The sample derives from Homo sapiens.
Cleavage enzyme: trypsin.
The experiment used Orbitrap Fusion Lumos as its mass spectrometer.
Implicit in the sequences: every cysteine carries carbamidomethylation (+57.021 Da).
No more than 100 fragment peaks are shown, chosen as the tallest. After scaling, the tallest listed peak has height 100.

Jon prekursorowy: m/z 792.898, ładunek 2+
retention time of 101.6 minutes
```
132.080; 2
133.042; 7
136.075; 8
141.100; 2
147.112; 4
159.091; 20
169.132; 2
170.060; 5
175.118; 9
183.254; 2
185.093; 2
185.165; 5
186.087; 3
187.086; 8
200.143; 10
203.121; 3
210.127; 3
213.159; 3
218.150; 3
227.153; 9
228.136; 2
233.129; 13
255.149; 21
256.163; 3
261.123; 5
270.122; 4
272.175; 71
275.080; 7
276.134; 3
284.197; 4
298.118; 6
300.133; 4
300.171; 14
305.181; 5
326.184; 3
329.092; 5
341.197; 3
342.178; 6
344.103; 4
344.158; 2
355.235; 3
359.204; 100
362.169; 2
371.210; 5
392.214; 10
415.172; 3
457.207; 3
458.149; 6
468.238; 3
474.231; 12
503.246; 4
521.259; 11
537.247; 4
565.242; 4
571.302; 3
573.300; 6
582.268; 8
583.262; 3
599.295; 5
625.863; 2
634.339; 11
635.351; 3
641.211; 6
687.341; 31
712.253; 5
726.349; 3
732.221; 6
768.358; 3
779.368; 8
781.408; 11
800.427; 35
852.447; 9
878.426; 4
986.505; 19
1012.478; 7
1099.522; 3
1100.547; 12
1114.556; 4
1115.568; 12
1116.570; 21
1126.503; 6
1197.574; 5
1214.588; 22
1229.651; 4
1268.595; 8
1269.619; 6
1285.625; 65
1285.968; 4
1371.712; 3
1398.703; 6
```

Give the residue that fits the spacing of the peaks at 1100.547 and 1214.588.
A difference of 114.041 is observed; it matches asparagine (N), residue mass 114.043.

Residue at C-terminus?
R, that is, arginine.

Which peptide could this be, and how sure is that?
WIANNWINVDPSR
Confidence: confident

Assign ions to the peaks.
y1 = 175.118, y3 = 359.204, y4 = 474.231, y5 = 573.300, y6 = 687.341, y7 = 800.427, y8 = 986.505, y9 = 1100.547, y10 = 1214.588, y11 = 1285.625, y12 = 1398.703, b2 = 300.171, b3 = 371.210, b5 = 599.295, y3-H2O = 341.197, y3-NH3 = 342.178, y4-NH3 = 457.207, y10-NH3 = 1197.574, y11-NH3 = 1268.595, b5-NH3 = 582.268, a2 = 272.175, a5 = 571.302, int. PS = 185.093, int. AN = 186.087, int. IN = 228.136, int. NNW = 415.172, W immonium = 159.091

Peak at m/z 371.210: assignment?
Assignment for m/z 371.210: b3, i.e. the first 3 residues (WIA), charge 1+.